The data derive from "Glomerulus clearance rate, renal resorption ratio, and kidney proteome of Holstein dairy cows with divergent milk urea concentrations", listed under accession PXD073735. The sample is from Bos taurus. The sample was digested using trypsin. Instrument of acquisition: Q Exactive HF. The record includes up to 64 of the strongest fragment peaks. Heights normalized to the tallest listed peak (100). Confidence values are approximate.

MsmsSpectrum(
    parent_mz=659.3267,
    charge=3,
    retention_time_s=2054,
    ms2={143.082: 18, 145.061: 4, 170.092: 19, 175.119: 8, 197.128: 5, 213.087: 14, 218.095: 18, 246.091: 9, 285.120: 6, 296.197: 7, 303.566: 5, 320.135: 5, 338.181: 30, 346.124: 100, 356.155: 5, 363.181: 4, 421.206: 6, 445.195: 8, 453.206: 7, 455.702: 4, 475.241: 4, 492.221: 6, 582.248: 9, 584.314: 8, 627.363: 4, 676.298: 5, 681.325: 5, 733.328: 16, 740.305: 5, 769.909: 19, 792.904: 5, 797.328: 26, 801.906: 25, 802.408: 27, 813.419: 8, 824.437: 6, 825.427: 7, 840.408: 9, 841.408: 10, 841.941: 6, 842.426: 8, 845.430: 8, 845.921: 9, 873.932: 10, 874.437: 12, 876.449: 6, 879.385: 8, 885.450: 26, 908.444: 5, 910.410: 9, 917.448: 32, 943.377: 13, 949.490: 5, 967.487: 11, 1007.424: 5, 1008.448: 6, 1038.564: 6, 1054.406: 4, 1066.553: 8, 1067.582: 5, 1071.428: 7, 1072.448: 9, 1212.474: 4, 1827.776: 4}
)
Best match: AASGSPARPATVLGTM[+15.9949]EMGR
Match probability: 0.95
Modified residues: oxidation on M16; Monoisotopic mass: 1974.9615 Da; Error: -1.6 ppm; Intensity explained: 46%; Bonds covered: 12 of 19; Protein match: Aldo-keto reductase family 7 member A2 (AKR7A2, A0AAA9S338); Position in protein: 149-168; Observed mass: 1974.958 Da; Stretches of unproven order: P6-T11, M18-G19
What each peak is:
143.082 b2
175.119 y1
320.135 y5++
356.155 b5-H2O
363.181 y3
453.206 b6-H2O
455.702 y8++
475.241 b11-H2O++
492.221 y4
681.325 b8-NH3
733.328 y7-CH4SO
740.305 y6
769.909 y15-CH4SO++
792.904 y15-H2O++
797.328 y7
801.906 y15++
802.408 y15++ iso1
813.419 y16-CH4SO++
845.430 y16++
873.932 y17++
874.437 y17++ iso1
885.450 y18-CH4SO++
908.444 y18-H2O++
910.410 y8
917.448 y18++
949.490 b11-H2O
967.487 b11
1038.564 a12
1066.553 b12